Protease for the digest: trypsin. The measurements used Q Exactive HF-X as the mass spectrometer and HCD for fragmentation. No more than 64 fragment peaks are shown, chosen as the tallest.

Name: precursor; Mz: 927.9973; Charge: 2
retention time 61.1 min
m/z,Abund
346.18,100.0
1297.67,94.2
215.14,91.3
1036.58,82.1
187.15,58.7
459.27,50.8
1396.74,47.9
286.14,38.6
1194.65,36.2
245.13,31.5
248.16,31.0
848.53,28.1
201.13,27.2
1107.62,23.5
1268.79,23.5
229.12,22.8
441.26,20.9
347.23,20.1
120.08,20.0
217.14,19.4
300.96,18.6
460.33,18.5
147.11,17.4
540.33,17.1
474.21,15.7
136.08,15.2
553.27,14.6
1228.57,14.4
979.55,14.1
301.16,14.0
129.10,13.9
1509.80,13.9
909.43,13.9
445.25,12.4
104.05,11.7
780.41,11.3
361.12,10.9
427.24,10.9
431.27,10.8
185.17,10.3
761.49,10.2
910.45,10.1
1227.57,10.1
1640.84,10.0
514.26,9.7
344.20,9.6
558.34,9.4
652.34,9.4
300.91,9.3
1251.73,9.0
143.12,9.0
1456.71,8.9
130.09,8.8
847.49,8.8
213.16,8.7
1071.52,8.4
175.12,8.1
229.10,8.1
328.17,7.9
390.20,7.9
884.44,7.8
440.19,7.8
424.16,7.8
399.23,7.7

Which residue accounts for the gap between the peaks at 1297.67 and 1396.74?
The observed gap, 99.07, agrees with the residue mass of valine (V), 99.07.

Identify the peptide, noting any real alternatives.
1. TIMLVCSAGMSTSLLVTK (99%)

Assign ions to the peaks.
| m/z | ion |
|---|---|
| 104.05 | immonium M |
| 129.10 | y1-H2O |
| 130.09 | y1-NH3 |
| 147.11 | y1 |
| 185.17 | int. LV-CO |
| 187.15 | a2 |
| 201.13 | int. SL |
| 213.16 | int. LV |
| 215.14 | b2 |
| 217.14 | int. IM-CO |
| 245.13 | int. IM |
| 248.16 | y2 |
| 328.17 | b3-H2O |
| 344.20 | int. MLV |
| 346.18 | b3 |
| 347.23 | y3 |
| 431.27 | a4 |
| 441.26 | b4-H2O |
| 459.27 | b4 |
| 540.33 | b5-H2O |
| 558.34 | b5 |
| 761.49 | y7 |
| 979.55 | y9 |
| 1036.58 | y10 |
| 1107.62 | y11 |
| 1194.65 | y12 |
| 1297.67 | y13 |
| 1396.74 | y14 |

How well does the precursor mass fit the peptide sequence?
The mass error is +7.3 ppm, as the calculated m/z is 927.9905.

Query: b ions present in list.
b2, b3, b4 and b5.

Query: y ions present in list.
y1, y2, y3, y7, y9, y10, y11, y12, y13 and y14.

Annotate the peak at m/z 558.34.
The signal at m/z 558.34 corresponds to b5, namely the first 5 residues (TIMLV), charge 1+.